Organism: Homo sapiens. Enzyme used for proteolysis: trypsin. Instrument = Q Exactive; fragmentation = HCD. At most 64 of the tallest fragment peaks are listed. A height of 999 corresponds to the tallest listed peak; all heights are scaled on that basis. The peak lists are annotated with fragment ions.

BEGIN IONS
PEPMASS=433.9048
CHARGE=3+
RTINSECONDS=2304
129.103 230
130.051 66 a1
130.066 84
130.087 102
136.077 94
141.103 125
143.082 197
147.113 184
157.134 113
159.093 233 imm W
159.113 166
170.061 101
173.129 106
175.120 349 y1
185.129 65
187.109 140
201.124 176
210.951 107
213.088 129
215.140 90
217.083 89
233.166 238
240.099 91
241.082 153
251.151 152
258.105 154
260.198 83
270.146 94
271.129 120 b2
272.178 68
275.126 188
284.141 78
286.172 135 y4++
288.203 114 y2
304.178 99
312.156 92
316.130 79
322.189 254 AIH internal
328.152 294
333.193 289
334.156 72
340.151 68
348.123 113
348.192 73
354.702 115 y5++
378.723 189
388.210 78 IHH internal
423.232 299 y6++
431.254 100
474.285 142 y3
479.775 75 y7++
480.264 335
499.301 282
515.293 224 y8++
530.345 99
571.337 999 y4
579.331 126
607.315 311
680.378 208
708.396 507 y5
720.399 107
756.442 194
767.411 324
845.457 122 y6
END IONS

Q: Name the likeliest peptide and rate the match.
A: [+42.0106]-DIAIHHPWIR
Reliability: 99%

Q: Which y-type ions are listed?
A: y1, y2, y3, y4, y5, y6, y7 and y8.

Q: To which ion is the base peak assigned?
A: m/z 571.337: y4, the last 4 residues (PWIR), charge 1+.

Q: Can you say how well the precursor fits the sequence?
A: The deviation from the calculated m/z of 433.9034 is +3.2 ppm.

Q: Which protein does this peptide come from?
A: Alpha-crystallin B chain (CRYAB, P02511), residues 2 to 11.